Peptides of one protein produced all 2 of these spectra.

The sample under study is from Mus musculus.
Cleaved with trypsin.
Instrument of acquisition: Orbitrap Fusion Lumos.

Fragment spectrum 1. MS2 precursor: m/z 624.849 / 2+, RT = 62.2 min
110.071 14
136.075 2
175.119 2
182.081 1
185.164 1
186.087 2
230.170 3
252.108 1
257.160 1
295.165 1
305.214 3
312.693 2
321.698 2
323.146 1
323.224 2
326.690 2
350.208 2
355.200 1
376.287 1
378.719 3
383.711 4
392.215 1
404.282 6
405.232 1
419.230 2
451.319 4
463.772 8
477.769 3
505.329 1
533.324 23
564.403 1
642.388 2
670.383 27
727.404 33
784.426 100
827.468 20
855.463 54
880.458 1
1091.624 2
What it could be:
* [TMTpro]-VEHGGAVLY: 0.99
Fragment ions: {"110.071": "H immonium", "136.075": "Y immonium", "182.081": "y1", "186.087": "int GGA", "252.108": "int HGG", "295.165": "y2", "305.214": "cleaved tag", "323.146": "int HGGA", "355.200": "b4-H2O++", "376.287": "a1", "383.711": "b5-H2O++", "404.282": "b1", "419.230": "b6-H2O++", "477.769": "b7++", "505.329": "a2", "533.324": "b2", "642.388": "a3", "670.383": "b3", "727.404": "b4", "784.426": "b5", "827.468": "a6", "855.463": "b6"}

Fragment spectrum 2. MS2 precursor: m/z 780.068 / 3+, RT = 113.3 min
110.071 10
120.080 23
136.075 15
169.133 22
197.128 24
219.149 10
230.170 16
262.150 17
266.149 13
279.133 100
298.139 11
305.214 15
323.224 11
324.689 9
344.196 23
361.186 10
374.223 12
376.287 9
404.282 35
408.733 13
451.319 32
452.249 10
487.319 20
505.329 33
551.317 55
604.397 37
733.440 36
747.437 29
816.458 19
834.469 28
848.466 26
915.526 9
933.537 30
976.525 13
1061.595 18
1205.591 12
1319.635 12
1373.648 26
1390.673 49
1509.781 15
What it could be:
* [TMTpro]-VTVEDQNDNAPVFVNLPY: 0.99
Fragment ions: {"120.080": "F immonium", "136.075": "Y immonium", "169.133": "int PV-CO", "197.128": "int PV", "279.133": "y2", "305.214": "cleaved tag", "344.196": "int PVF", "361.186": "int FVN", "376.287": "a1", "404.282": "b1", "487.319": "b2-H2O", "505.329": "b2", "604.397": "b3", "733.440": "b4", "848.466": "b5", "976.525": "b6", "1205.591": "b8", "1319.635": "b9", "1373.648": "b10-NH3", "1390.673": "b10"}

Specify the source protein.
FAT atypical cadherin 1 (Fat1, A0A1L1SQU7).